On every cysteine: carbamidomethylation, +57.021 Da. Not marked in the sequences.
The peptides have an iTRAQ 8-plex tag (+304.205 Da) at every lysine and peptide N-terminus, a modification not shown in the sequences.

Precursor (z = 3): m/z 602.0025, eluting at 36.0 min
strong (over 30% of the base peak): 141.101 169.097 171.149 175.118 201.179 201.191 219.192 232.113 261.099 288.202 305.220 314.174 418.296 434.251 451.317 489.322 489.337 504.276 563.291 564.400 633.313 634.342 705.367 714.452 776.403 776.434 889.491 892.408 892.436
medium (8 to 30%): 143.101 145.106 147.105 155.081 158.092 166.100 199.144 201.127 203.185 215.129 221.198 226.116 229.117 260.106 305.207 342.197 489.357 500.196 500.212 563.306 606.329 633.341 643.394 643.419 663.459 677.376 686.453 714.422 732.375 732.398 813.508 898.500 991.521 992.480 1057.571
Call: IAPGAVVCVESEIR
Estimated probability: 0.99
Modified residues: only the fixed ones
Precursor mass error: -0.6 ppm
Protein's organism: Felis catus
Assigned peaks:
m/z 158.09: y1-17
m/z 175.12: y1
m/z 226.12: int(APG)
m/z 288.20: y2
m/z 418.30: b1
m/z 489.34: b2
m/z 504.28: y4
m/z 633.31: y5
m/z 643.42: b4
m/z 686.45: a5
m/z 714.45: b5
m/z 732.40: y6
m/z 813.51: b6
m/z 892.41: y7

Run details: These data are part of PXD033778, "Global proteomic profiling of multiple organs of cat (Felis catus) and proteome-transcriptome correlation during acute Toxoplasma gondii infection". Organism(s): Felis catus. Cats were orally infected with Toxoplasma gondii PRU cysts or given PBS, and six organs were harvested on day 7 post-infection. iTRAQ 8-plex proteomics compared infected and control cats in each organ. Digestion: trypsin. MS used: TripleTOF 5600.